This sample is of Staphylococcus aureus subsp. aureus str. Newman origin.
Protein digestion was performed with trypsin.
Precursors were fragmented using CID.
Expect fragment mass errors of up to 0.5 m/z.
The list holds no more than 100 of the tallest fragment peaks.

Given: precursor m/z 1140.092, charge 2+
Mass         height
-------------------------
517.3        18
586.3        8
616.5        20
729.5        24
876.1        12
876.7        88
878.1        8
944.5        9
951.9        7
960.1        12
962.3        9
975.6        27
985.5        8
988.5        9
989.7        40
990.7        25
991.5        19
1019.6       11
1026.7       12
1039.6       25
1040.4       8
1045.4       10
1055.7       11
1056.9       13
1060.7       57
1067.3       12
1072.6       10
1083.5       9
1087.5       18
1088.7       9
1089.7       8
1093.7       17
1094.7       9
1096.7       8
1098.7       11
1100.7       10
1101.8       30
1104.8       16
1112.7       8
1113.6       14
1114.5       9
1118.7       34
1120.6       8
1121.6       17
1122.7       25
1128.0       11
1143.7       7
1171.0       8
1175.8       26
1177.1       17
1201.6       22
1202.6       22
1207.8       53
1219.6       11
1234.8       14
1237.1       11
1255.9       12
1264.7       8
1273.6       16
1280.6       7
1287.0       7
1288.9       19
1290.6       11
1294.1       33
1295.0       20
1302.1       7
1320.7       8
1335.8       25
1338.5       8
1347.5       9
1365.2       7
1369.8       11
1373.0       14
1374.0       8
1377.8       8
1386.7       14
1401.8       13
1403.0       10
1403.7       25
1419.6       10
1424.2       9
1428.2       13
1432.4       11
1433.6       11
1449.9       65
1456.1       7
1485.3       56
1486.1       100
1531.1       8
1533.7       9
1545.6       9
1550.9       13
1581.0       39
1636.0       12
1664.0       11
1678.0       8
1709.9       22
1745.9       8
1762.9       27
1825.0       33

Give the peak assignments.
876.7 y7, 1449.9 y12, 1060.7 y9, 1207.8 y10, 989.7 y8, 1581.0 y13, 1825.0 y15, 1762.9 b15, 990.7 y8+i, 1335.8 y11, 1403.7 b12, 729.5 y6, 1202.6 b10-NH3, 1709.9 y14, 1201.6 b10-H2O, 616.5 y5, 517.3 y4, 1273.6 b11-NH3, 1386.7 b12-NH3, 1550.9 b13, 1026.7 y17(2+), 1290.6 b11, 1219.6 b10, 1072.6 b9, 1533.7 b13-NH3, 944.5 b8, 1745.9 b15-NH3

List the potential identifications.
INNLDEMNQFAIFLVEQLK
Conf.: 99%